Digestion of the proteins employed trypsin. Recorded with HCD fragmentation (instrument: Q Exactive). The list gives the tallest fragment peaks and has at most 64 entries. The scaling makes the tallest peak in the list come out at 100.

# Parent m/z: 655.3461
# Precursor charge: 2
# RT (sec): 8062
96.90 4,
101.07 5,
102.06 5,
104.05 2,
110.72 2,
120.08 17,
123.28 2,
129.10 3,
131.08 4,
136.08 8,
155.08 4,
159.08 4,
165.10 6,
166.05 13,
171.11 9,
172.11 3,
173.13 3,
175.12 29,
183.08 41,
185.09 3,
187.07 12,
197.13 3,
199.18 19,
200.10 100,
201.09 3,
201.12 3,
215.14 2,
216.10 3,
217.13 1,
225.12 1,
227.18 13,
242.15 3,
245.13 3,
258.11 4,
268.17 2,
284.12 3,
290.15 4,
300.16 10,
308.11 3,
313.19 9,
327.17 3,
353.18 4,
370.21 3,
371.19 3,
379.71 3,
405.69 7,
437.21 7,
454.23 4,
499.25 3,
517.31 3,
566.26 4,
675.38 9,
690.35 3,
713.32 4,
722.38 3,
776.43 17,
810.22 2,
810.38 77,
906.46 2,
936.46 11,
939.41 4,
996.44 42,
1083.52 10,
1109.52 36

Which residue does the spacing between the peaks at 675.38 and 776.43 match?
The separation is 101.05, consistent with threonine (T) at residue mass 101.05.

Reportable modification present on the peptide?
Yes, the peptide bears carbamidomethylation on C4.

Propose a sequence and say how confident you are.
* LLFC(cam)TGTAGLTR, probability 90%

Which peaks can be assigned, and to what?
175.12 → y(1)
517.31 → y(5)
675.38 → y(7)
776.43 → y(8)
936.46 → y(9)
1083.52 → y(10)
227.18 → b(2)
379.71 → y(8)-H2O++
199.18 → a(2)
242.15 → int(AGL)
120.08 → imm(F)
Probably co-isolated: AQLGEPFEFDR, 2+, precursor 654.81. Ions: b(2) 200.10, y(2) 290.15, b(3) 313.19, b(4) 370.21, y(3) 437.21, b(5) 499.25, y(4) 566.26, y(5) 713.32, y(6) 810.38, y(8) 996.44, y(9) 1109.52